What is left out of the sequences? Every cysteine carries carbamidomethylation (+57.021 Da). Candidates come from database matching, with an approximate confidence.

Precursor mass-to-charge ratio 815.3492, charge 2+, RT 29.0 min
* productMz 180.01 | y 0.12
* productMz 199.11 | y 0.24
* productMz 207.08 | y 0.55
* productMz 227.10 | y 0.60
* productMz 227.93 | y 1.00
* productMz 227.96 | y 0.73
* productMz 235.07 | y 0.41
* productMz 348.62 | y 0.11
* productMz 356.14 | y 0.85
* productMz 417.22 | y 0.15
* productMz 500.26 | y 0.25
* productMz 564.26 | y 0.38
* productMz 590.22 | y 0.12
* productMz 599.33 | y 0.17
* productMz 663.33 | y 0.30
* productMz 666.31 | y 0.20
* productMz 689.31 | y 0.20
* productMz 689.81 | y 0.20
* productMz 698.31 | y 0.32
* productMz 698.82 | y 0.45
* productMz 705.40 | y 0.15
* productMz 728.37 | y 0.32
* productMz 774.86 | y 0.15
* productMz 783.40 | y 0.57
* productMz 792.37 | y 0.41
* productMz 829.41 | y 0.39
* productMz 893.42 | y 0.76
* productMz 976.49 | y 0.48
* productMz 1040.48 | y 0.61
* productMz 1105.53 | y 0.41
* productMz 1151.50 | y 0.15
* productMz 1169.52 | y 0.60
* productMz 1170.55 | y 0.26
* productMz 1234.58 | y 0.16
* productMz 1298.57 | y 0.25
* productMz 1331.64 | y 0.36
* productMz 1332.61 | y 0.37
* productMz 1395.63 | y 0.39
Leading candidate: M[Oxidation]SPEEFTEVM[Oxidation]NQR
Estimated probability: 0.99
PTMs: oxidation on M1 and oxidation on M10
Theoretical neutral mass: 1628.6811 Da
Precursor error: +1.7 ppm
Matched intensity: 70%
Backbone bonds with an ion: 9 of 12
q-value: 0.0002
Precursor neutral mass: 1628.684 Da
Stretches of unproven order: M1-S2, N11-R13
Peak annotations:
356.14  int. PEE
893.42  y7
1040.48  y8
1169.52  y9
227.10  int. PE
207.08  a2
976.49  y8-CH4SO
698.82  y11^2 M+1
235.07  b2
1105.53  y9-CH4SO
792.37  y6
829.41  y7-CH4SO
1395.63  y11
564.26  y4
698.31  y11^2
728.37  y6-CH4SO
663.33  y5
1298.57  y10
500.26  y4-CH4SO
199.11  int. PE-CO
689.81  y11-NH3^2
689.31  y11-H2O^2
599.33  y5-CH4SO
1151.50  y9-H2O
417.22  y3

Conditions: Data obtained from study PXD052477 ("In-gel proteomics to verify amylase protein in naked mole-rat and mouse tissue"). Species in the dataset: Mus musculus and Heterocephalus glaber. Experimental condition: extract: in-gel tryptic digest. Enzyme: trypsin. Instrument: Orbitrap Exploris 480 (fragmentation by HCD).